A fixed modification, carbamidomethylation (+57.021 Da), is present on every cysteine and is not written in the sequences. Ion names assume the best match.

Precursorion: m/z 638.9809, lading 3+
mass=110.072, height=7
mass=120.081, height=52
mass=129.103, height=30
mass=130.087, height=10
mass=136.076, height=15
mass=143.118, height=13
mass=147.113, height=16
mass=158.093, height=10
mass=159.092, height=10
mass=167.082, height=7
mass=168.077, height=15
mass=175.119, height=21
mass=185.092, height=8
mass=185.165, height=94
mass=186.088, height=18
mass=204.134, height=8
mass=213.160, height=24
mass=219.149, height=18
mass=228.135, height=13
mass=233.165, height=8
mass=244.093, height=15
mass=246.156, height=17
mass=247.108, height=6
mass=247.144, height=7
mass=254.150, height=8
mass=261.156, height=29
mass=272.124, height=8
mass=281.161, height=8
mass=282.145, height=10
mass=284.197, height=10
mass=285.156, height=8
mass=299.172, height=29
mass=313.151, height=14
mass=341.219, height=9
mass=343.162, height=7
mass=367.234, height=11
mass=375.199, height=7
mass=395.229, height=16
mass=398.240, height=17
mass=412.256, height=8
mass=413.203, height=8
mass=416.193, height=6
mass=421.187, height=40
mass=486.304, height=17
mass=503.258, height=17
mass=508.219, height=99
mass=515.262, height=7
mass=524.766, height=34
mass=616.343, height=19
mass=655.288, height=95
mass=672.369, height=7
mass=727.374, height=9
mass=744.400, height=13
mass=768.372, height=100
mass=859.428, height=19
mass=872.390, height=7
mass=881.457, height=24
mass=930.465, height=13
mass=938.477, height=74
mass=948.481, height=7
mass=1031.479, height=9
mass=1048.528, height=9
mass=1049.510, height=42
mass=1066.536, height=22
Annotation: 158.093 = y1-NH3; 159.092 = Imm-W; 175.119 = y1; 246.156 = y2; 375.199 = y3; 416.193 = b3; 503.258 = y4; 515.262 = b4; 616.343 = y5; 727.374 = y6-NH3; 744.400 = y6; 859.428 = y7; 872.390 = b7; 930.465 = y8
Possible sequences:
* WTQVNQDLADQLQEAR, 90%
Mods: none
Chemical formula: C81H127N25O29
Monoisotopic mass: 1913.9232 Da
Precursor error: -1.2 ppm
Intensity explained: 13%
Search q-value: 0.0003
Protein: Nesprin-2 (Syne2, Q6ZWQ0)
Location: 5352-5367
Stretches of unproven order: W1-Q3, N5-D7
Another precursor seems to contribute: LVQGILFSCGGK (2+), giving 147.113 = y1; 204.134 = y2; 213.160 = b2; 261.156 = y3; 341.219 = b3; 398.240 = b4; 421.187 = y4; 508.219 = y5; 655.288 = y6; 768.372 = y7; 881.457 = y8; 938.477 = y9; 1066.536 = y10

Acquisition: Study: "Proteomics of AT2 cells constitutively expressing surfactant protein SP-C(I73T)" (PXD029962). This sample is of Mus musculus origin. Experimental condition: strain: C57BL/6J; material: isolated lung alveolar type 2 cells; genotype: Sftpc I73T knock-in (I73T/CreERT). Digestion enzyme: trypsin. Acquisition details: instrument Q Exactive HF, fragmentation HCD.